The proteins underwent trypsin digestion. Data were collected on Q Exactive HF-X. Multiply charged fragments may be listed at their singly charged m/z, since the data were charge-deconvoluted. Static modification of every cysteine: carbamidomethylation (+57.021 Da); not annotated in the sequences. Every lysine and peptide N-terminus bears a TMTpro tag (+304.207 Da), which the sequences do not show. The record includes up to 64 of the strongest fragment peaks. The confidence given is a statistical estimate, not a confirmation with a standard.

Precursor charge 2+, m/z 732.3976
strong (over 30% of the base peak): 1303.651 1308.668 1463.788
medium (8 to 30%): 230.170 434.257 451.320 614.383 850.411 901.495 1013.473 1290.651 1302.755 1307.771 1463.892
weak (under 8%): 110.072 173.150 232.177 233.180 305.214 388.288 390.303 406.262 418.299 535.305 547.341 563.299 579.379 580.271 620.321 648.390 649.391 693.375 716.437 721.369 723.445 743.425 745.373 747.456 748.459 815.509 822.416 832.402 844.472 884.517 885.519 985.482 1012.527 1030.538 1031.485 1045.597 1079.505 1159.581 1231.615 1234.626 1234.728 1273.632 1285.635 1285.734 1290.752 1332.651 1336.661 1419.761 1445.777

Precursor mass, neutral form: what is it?
Subtract 1.00728 from the m/z and multiply the result by 2: 1462.781 Da.

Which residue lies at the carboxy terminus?
K = lysine.

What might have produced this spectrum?
EEGTEYK
Confidence: 99%

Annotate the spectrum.
1463.788 -> precursor; 451.320 -> y1; 850.411 -> b5; 614.383 -> y2; 434.257 -> b1; 1013.473 -> b6; 901.495 -> y5; 305.214 -> cleaved tag; 563.299 -> b2; 1030.538 -> y6; 721.369 -> b4; 743.425 -> y3; 844.472 -> y4; 985.482 -> a6; 620.321 -> b3; 822.416 -> a5; 406.262 -> a1; 535.305 -> a2; 832.402 -> b5-H2O; 693.375 -> a4; 1012.527 -> y6-H2O

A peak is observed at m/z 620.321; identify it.
Identity of m/z 620.321: b3 - the first 3 residues (EEG), charge 1+.

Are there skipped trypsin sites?
None were missed.

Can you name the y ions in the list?
y1, y2, y3, y4, y5 and y6.